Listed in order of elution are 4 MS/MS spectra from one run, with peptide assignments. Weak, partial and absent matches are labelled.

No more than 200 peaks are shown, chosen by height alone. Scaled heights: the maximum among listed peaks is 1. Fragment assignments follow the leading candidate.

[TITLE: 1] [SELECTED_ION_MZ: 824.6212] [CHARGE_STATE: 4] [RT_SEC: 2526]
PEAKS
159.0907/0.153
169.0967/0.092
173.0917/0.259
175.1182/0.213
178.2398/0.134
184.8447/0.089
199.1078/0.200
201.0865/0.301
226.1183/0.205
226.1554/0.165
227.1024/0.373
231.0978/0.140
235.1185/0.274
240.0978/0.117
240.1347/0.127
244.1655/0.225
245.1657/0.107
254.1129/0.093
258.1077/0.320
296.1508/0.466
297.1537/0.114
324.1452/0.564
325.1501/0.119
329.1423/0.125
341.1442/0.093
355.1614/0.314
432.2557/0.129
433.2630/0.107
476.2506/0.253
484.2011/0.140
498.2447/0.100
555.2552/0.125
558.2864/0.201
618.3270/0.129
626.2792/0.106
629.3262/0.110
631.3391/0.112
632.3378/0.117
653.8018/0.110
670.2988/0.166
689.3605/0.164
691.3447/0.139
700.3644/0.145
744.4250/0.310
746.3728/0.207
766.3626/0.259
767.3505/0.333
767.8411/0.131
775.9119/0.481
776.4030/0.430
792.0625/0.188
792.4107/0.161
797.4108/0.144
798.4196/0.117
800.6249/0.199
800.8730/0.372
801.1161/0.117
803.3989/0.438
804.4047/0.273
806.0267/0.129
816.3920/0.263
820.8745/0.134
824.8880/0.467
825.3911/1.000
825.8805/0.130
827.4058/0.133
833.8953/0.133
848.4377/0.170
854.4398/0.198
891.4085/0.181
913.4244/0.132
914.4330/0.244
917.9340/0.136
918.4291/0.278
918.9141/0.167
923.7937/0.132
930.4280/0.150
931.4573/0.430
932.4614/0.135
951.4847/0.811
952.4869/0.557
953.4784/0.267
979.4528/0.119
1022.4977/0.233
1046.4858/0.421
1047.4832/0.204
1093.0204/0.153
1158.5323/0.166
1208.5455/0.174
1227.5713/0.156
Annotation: y1 +R 175.1182, y4 +GLS 432.2557, y6 +GE 618.3270, y7 +A 689.3605, y8 +G 746.3728, y9 +G 803.3989, y10 +Q 931.4573, y11 +D 1046.4858, y15^2 766.3626, b2 +HW 324.1452, b6 670.2988, y10-17 914.4330, y16-98^2 800.8730, y18-98^2 917.9340, y22-98^2 1093.0204, b16-98^2 833.8953, a2 296.1508, internal AGE-18 240.0978, internal AGE 258.1077, imm W 159.0907, a2 isotope 297.1537, b2 isotope 325.1501, y9 isotope 804.4047, y18-98^2 isotope 918.4291, y10 isotope 932.4614, y11 isotope 1047.4832
Call: HWTSASLTEAAAHPHS(ph)PEMKDQGGAGEGLSR (confidence 70%); alternatively HWTSASLT(ph)EAAAHPHSPEMKDQGGAGEGLSR (confidence 5%); alternatively HWTS(ph)ASLTEAAAHPHSPEMKDQGGAGEGLSR (confidence 5%)
The peaks do not settle the modification site.

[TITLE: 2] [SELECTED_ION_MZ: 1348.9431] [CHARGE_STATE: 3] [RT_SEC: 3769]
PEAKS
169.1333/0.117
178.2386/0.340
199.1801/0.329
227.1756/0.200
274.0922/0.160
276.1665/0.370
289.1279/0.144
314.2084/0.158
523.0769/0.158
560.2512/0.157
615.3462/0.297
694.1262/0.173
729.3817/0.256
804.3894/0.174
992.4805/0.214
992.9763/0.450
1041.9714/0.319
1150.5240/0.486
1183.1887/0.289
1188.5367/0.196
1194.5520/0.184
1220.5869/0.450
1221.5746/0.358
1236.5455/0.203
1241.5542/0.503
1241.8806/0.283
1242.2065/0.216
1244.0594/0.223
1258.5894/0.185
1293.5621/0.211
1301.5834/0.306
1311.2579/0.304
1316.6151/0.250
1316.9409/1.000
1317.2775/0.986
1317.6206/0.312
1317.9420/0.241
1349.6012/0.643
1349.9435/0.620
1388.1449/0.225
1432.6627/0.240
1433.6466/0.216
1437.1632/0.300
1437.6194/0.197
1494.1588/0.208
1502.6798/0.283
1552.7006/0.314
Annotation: y2 +TR 276.1665, y5 +PLE 615.3462, y6 +N 729.3817, y10 1220.5869, y12 +PD 1432.6627, b2 +II 227.1756, b3 +S 314.2084, y17-98^2 992.4805, y22-98^2 1244.0594, b27-98^2 1437.1632, a2 199.1801, y17-98^2 isotope 992.9763
Call: IISANGC(cam)KVDNSSLTGESEPQTRS(ph)PDFTNENPLETR as its M+1 isotope (confidence 65%); alternatively IISANGC(cam)KVDNSSLTGESEPQT(ph)RSPDFTNENPLETR as its M+1 isotope (confidence 10%); alternatively IISANGC(cam)KVDNS(ph)SLTGESEPQTRSPDFTN(deam)ENPLETR (confidence 5%)

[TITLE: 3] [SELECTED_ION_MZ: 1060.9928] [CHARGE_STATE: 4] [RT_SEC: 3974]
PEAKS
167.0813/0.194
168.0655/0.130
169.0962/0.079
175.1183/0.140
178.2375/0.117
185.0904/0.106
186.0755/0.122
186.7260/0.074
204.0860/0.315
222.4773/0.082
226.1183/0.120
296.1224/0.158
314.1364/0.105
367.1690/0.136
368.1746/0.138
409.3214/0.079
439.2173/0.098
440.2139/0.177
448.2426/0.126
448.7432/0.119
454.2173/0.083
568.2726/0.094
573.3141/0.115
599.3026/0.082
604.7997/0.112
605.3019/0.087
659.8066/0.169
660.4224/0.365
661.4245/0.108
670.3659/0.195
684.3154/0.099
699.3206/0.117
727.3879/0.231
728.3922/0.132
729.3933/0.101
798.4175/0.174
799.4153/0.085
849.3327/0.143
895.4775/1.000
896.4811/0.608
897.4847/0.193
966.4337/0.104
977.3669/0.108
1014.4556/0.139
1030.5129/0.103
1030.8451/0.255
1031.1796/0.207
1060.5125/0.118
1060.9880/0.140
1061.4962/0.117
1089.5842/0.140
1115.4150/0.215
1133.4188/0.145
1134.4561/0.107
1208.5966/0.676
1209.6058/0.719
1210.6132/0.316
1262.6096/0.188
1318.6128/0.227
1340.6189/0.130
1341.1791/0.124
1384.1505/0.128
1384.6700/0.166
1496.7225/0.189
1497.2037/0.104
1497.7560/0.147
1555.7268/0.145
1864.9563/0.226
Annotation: y5 660.4224, y9 1089.5842, y13 1555.7268, y16 +PVL 1864.9563, y22^2 1262.6096, y25^2 +SGV 1384.1505, y27^2 +PQ 1496.7225, y28^3 +P 1030.5129, b3 +TQH 367.1690, b8 977.3669, b9-98 966.4337, b10-18 1133.4188, y5 isotope 661.4245, y28^3 isotope 1030.8451, y28^3 2nd isotope 1031.1796
Call: TQHS(ph)SLDQSSPPQSGVSASYNHPVLGMYDAKDDFPLRK as its M+1 isotope (confidence 40%); alternatively TQHSS(ph)LDQSSPPQSGVSASYNHPVLGMYDAKDDFPLRK as its M+1 isotope (confidence 40%)
The peaks do not settle the modification site.

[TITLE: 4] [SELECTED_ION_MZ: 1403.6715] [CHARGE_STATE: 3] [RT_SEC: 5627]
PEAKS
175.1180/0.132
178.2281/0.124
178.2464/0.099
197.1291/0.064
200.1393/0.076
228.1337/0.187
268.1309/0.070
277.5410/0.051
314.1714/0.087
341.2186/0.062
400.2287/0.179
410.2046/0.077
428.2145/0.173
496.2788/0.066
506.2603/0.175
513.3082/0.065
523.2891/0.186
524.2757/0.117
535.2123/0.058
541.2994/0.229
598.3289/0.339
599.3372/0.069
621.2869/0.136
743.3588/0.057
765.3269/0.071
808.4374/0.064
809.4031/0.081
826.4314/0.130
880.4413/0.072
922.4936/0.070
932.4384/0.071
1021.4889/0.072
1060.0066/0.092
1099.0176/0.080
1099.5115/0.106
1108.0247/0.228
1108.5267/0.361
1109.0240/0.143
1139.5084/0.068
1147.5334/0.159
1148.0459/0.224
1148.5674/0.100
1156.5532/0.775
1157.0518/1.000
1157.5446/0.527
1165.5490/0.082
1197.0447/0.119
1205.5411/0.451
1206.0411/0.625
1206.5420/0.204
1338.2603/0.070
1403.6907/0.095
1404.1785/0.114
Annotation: y1 +R 175.1180, y3 +PQ 400.2287, y5 +PT 598.3289, y6 +S(ph) 765.3269, y21^2 1205.5411, b3 +EAL 314.1714, b4 +N 428.2145, b5 +I 541.2994, b8 +IGD 826.4314, y20-98^2 1108.0247, y21-98^2 1156.5532, y21-17^2 1197.0447, b4-18 410.2046, b5-18 523.2891, b5-17 524.2757, b8-17 809.4031, b9-17 922.4936, internal PV 197.1291, internal LN-28 200.1393, internal LN 228.1337, internal LNI 341.2186, internal PPPVD 506.2603, internal PPPVDD 621.2869, y5 isotope 599.3372, y20-98^2 isotope 1108.5267, y20-98^2 2nd isotope 1109.0240, y21-98^2 isotope 1157.0518, y21-98^2 2nd isotope 1157.5446, y21^2 isotope 1206.0411, y21^2 2nd isotope 1206.5420
Call: EALNIIGDISTSTVSTPVPPPVDDTWLQNTSGHS(ph)PTPQR as its M+1 isotope (confidence 85%)
Mods: phosphorylation on S34
Explained intensity: 77%
Organism: Mus musculus

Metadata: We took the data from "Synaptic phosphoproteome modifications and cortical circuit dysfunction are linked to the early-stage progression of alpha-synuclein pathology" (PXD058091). Organism of origin: Mus musculus. Recorded for this sample: strain: C57; material: sensorimotor cortex homogenate; treatment: alpha-synuclein preformed fibrils; time: 3 months post-injection; extract: phosphopeptide enrichment (PolyMAC). The proteins underwent trypsin digestion. Instrument and fragmentation method: Orbitrap Fusion Lumos, HCD.